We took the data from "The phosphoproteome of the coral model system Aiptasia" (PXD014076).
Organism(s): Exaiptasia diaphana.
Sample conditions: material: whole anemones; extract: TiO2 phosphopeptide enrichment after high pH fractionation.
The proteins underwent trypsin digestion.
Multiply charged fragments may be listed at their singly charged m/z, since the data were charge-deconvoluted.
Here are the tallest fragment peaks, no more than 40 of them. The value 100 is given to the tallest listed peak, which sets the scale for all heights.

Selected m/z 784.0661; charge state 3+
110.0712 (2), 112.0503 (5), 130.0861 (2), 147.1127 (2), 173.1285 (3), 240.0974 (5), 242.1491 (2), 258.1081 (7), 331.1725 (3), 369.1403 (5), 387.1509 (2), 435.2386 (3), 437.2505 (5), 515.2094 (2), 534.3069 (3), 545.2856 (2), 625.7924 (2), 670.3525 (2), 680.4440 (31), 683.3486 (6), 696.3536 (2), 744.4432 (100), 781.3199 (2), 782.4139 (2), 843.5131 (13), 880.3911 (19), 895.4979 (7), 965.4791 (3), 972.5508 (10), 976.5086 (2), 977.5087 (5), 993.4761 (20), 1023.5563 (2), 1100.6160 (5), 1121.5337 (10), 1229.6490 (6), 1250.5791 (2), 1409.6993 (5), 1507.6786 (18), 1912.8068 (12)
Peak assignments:
y3: 435.24
y4: 534.31
y6: 744.44
y7: 843.51
y8: 972.55
y9: 1100.62
y10: 1229.65
b3: 331.17
b7: 781.32
b8: 880.39
b9: 993.48
b10: 1121.53
b11: 1250.58
b11++: 625.79
b13: 1507.68
y6-CH4SO: 680.44
y11-H2O++: 670.35
b7-H3PO4: 683.35
b8-H3PO4: 782.41
b9-H3PO4: 895.50
b10-H3PO4: 1023.56
b13-H3PO4: 1409.70
a9: 965.48
int. QE-H2O: 240.10
int. IQ: 242.15
int. QE: 258.11
int. EQE-H2O: 369.14
int. EQE: 387.15
int. QEQE: 515.21
Putative IDs:
  SSRPS[Phospho]SVVIQEQEVPLVIM[Oxidation]R, probability 55%
  SSRPSS[Phospho]VVIQEQEVPLVIM[Oxidation]R, probability 40%
The fragments leave the site open.
Observed mass: 2349.176 Da